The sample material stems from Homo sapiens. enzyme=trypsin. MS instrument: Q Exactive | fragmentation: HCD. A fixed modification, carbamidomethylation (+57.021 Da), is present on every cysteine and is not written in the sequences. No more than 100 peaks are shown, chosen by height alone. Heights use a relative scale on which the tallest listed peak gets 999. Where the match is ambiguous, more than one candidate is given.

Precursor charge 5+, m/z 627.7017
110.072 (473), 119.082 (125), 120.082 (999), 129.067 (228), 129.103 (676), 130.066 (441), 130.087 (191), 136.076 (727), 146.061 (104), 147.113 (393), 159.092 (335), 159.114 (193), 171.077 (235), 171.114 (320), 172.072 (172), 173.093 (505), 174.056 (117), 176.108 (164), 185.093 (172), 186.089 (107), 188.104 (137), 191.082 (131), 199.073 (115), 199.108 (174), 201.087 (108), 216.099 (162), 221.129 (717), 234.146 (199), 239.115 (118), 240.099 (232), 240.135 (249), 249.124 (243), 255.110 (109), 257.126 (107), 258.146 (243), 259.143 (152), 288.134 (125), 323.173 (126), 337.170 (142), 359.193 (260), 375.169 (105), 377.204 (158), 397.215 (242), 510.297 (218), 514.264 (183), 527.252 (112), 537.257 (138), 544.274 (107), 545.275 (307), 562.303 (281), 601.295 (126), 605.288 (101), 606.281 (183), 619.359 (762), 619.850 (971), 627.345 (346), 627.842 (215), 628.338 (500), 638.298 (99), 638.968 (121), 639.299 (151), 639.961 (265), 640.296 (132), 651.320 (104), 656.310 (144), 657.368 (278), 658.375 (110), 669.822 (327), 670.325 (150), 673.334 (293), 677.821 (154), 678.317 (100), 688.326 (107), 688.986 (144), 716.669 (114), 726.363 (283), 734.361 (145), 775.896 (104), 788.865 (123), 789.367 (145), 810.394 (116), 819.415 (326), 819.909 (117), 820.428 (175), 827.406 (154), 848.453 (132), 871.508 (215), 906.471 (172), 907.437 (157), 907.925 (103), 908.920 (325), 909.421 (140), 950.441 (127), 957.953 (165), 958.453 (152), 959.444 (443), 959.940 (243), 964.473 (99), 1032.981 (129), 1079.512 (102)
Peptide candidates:
1) KETWQQGNTFTCSVLH(ox)EGLHNHHTEK (low, 45%)
2) KETWQQGNTFTCSVLHEGLH(ox)NHHTEK (very low, 15%)
Marked peaks (best match): {"110.072": "imm. H", "120.082": "imm. F", "129.103": "y1-H2O+", "130.066": "y2-NH3++", "130.087": "y1-NH3+", "147.113": "y1+", "159.092": "imm. W", "240.135": "b2-H2O+", "249.124": "y4-NH3++", "258.146": "b2+", "337.170": "b5++", "359.193": "b3+", "377.204": "y3+", "514.264": "y4+", "537.257": "b9++", "545.275": "b4+", "601.295": "y10++", "605.288": "y15+++", "638.968": "y16+++", "639.299": "y16+++ M+1", "651.320": "y5+", "656.310": "b5-NH3+", "673.334": "b5+", "677.821": "y11++", "678.317": "y11++ M+1", "688.326": "b17+++", "734.361": "y12++", "827.406": "y14++", "907.437": "y15++", "957.953": "y16++", "958.453": "y16++ M+1"}